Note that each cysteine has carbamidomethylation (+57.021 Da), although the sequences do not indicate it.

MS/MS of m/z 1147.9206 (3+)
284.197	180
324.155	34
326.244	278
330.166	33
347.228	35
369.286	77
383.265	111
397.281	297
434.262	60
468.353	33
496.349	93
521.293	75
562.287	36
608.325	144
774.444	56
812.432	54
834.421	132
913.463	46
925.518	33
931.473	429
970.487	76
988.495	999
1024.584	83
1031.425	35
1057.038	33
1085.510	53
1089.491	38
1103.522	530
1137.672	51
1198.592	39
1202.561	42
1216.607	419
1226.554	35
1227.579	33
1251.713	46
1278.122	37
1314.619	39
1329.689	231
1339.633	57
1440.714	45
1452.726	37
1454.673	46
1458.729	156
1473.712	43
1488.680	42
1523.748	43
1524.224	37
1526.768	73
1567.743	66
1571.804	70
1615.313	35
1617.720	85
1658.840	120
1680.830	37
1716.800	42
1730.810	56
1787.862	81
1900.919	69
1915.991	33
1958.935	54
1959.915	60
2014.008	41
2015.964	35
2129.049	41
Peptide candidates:
1. IVLAVYDLHLNCDKESLEIIDGPPESSSSLK: 0.99
Modifications: only the fixed ones
Theoretical neutral mass: 3440.7385 Da
Error: +0.4 ppm
Bonds covered: 23 of 30
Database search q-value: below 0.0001
Protein: CUB domain-containing protein (JEQ12_011725, A0A836CSK9)
Location: 183-213
Protein's organism: Ovis aries
Order taken from the database: I1-V2, Y6-D7, C12-D13, K14-E15, P24-E25, S29-K31
Peak identities:
284.197	180 = internal VLA
324.155	34 = internal PPE
326.244	278 = b3
330.166	33 = internal ESL
347.228	35 = y3
369.286	77 = a4
383.265	111 = internal VLAV
397.281	297 = b4
434.262	60 = y4
468.353	33 = a5
496.349	93 = b5
521.293	75 = y5
562.287	36 = n/a
608.325	144 = y6
774.444	56 = b7
812.432	54 = n/a
834.421	132 = y8
913.463	46 = y9-H2O
925.518	33 = n/a
931.473	429 = y9
970.487	76 = y10-H2O
988.495	999 = y10
1024.584	83 = b9
1031.425	35 = n/a
1057.038	33 = b18++
1085.510	53 = y11-H2O
1089.491	38 = n/a
1103.522	530 = y11
1137.672	51 = b10
1198.592	39 = y12-H2O
1202.561	42 = n/a
1216.607	419 = y12
1226.554	35 = n/a
1227.579	33 = n/a
1251.713	46 = b11
1278.122	37 = y23++
1314.619	39 = n/a
1329.689	231 = y13
1339.633	57 = n/a
1440.714	45 = y14-H2O
1452.726	37 = b26-NH3++
1454.673	46 = n/a
1458.729	156 = y14
1473.712	43 = y26++
1488.680	42 = n/a
1523.748	43 = n/a
1524.224	37 = n/a
1526.768	73 = b13
1567.743	66 = n/a
1571.804	70 = y15
1615.313	35 = y29++
1617.720	85 = n/a
1658.840	120 = y16
1680.830	37 = n/a
1716.800	42 = n/a
1730.810	56 = n/a
1787.862	81 = n/a
1900.919	69 = n/a
1915.991	33 = y18
1958.935	54 = n/a
1959.915	60 = n/a
2014.008	41 = y19-NH3
2015.964	35 = n/a
2129.049	41 = n/a

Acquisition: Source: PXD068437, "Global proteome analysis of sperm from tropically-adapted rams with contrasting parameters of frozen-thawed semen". Sample origin: Ovis aries. Sample details: strain: hair sheep. Proteins were digested with trypsin. Instrument: Q Exactive Plus.